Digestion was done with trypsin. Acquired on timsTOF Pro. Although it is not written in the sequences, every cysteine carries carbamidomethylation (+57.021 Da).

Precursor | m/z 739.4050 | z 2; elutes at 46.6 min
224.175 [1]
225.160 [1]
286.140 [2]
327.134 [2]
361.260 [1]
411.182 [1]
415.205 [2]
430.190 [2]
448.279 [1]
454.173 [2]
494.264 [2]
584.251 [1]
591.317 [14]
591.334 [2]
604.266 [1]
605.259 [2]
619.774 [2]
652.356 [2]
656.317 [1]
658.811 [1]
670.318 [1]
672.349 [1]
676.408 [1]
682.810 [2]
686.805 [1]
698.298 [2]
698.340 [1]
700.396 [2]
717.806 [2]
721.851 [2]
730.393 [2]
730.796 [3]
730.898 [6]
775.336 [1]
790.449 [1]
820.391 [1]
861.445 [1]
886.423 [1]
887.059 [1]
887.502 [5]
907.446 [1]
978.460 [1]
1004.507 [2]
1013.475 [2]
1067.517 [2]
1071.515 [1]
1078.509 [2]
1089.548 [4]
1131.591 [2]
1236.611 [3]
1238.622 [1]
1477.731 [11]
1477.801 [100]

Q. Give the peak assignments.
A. 676.408 = y6 | 790.449 = y7 | 887.502 = y8 | 1089.548 = y10 | 1236.611 = y11 | 591.317 = b5 | 652.356 = b12^2 | 224.175 = b2-H2O | 225.160 = b2-NH3 | 886.423 = b8-NH3 | 361.260 = a3 | 730.393 = p-H2O^2 | 730.898 = p-NH3^2 | 327.134 = int. DPN

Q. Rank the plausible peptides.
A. KLFSDPNTSTVLR, confident, 99%

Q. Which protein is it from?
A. Starch-binding associating with outer membrane (SAMN05444388_12127, A0A1M5VYZ5), residues 330 to 342; the same sequence is also encoded elsewhere (other genes: 1).

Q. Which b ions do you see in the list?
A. b5 and b12.